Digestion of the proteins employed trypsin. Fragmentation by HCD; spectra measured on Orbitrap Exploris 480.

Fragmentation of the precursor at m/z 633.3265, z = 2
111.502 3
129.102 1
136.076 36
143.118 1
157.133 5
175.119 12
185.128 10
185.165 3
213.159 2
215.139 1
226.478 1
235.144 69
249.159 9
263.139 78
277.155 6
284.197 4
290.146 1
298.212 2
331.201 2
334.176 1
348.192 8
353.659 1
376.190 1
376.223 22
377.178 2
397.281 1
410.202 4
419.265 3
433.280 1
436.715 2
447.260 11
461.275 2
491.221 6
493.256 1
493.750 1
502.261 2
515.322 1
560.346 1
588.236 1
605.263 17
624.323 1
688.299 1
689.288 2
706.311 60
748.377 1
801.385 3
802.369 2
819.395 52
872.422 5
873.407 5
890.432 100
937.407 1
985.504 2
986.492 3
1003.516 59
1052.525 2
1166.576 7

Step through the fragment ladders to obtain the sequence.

The neutral mass is 1264.638 Da for the 2+ precursor at m/z 633.3265.

y fragments, read from the C-terminus, starting with one water and one proton (19.018):
y1 175.119: +156.101 = R
y2 290.146: +115.027 = D
y3 377.178: +87.032 = S
y4 491.221: +114.043 = N
y5 605.263: +114.042 = N
y6 706.311: +101.048 = T
y7 819.395: +113.084 = L/I
y8 890.432: +71.037 = A
y9 1003.516: +113.084 = L/I
y10 1166.576: +163.060 = Y
Last y -> MH+ (whole peptide): 99.07 = V

b ladder, read from the N-terminal end, beginning with a proton (1.007):
b2 263.139: +262.132 = possibly V + Y
b3 376.223: +113.084 = L/I
b4 447.260: +71.037 = A
b5 560.346: +113.086 = L/I

This spectrum was matched to VYIALTNNSDR, which has a computed mass of 1264.641 Da. The mass differences alone cannot distinguish L from I.

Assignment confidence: 0.99
Peak annotations: [(136.08, "imm Y"), (157.13, "int IA-CO"), (175.12, "y1"), (185.13, "int IA"), (215.14, "int LT"), (235.14, "a2"), (249.16, "int YI-CO"), (263.14, "b2"), (277.16, "int YI"), (290.15, "y2"), (298.21, "int IAL"), (348.19, "int YIA"), (353.66, "y6²⁺"), (376.22, "b3"), (377.18, "y3"), (410.20, "y7²⁺"), (419.27, "a4"), (436.72, "y8-H2O²⁺"), (447.26, "b4"), (461.28, "int YIAL"), (491.22, "y4"), (493.26, "y9-H2O²⁺"), (493.75, "y9-NH3²⁺"), (502.26, "y9²⁺"), (560.35, "b5"), (588.24, "y5-NH3"), (605.26, "y5"), (624.32, "p-H2O²⁺"), (688.30, "y6-H2O"), (689.29, "y6-NH3"), (706.31, "y6"), (801.39, "y7-H2O"), (802.37, "y7-NH3"), (819.40, "y7"), (872.42, "y8-H2O"), (873.41, "y8-NH3"), (890.43, "y8"), (985.50, "y9-H2O"), (986.49, "y9-NH3"), (1003.52, "y9"), (1166.58, "y10")]